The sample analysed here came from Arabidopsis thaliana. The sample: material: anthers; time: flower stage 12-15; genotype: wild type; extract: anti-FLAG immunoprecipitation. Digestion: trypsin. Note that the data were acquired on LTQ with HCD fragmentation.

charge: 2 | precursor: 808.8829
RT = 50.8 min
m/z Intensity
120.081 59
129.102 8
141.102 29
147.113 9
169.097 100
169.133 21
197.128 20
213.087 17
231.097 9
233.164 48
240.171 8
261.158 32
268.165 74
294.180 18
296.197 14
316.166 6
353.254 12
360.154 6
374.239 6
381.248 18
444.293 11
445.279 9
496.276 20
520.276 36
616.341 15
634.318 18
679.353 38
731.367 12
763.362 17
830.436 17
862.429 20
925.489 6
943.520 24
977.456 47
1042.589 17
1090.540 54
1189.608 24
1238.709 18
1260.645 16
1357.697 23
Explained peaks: 147.113 = y1 +K, 261.158 = y3 +GG, 374.239 = y4 +L, 445.279 = y5 +A, 925.489 = y8 +FWF, 129.102 = y1-H2O, 120.081 = immonium F
Plausible peptides: {"EGTESSTFWFALGGK": "likely", "ETGESSTFWFALGGK": "unlikely"}
Likely co-fragmented peptide: IFPAVLDVENPEFK (2+), giving 294.180 = y2, 520.276 = y4, 634.318 = y5, 763.362 = y6, 862.429 = y7, 977.456 = y8, 1090.540 = y9, 1189.608 = y10, 1260.645 = y11, 1357.697 = y12